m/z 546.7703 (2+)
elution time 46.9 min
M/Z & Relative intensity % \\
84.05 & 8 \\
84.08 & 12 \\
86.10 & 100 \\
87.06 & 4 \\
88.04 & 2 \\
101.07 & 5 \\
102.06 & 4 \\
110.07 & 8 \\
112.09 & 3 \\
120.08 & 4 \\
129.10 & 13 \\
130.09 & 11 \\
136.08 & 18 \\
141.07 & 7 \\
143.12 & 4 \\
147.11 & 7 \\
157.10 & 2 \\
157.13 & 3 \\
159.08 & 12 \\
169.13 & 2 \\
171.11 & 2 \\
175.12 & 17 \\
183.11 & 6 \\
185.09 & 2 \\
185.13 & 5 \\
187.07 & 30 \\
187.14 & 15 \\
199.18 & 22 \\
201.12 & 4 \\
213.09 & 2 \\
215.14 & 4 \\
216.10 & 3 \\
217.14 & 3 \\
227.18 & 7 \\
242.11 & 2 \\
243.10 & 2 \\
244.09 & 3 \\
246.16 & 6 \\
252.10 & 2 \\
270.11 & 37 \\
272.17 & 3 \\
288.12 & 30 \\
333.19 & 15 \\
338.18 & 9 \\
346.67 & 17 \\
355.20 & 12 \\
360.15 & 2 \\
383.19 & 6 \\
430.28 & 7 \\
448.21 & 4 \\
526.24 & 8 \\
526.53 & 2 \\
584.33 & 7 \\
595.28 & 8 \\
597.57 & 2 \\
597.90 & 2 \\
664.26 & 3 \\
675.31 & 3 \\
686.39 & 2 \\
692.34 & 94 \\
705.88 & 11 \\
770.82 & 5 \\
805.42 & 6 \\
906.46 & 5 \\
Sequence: GETLPFDSAR
Certainty: confident
Other contenders: none
Molecular formula: C47H73N13O17
Backbone bonds with an ion: 8 of 9
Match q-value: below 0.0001
Protein: Tetratricopeptide TPR_2 repeat protein (Pden_0424, A1AZ44)
Residues: 307-316
Taxon: Paracoccus denitrificans
Measured neutral mass: 1091.526 Da
Peak labels: Imm-E-H2O (84.05), Imm-L/I (86.10), Imm-D (88.04), Imm-E (102.06), Imm-R-NH3 (112.09), Imm-F (120.08), a2 (159.08), y1 (175.12), b2 (187.07), int TL-CO (187.14), int TL (215.14), y2 (246.16), b3-H2O (270.11), b3 (288.12), y3 (333.19), y6(2+) (346.67), int PFD (360.15), b4-H2O (383.19), y4 (448.21), y5 (595.28), y6-NH3 (675.31), y6 (692.34), y7 (805.42), y8 (906.46)

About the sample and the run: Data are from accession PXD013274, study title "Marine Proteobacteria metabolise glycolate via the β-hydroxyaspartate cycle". The sample analysed here came from Paracoccus denitrificans PD1222. Mid-exponential cells in minimal medium with succinate or glycolate; SDS lysis with heat and sonication, TCEP reduction, iodoacetamide alkylation, SP3 cleanup, trypsin digestion, C18 desalting; LC-MS/MS on Q Exactive. Sample conditions: strain: PD1222; material: cells; time: mid-exponential phase; extract: SDS lysate, tryptic peptides (SP3). The proteins underwent trypsin digestion. The spectra were recorded on Q Exactive.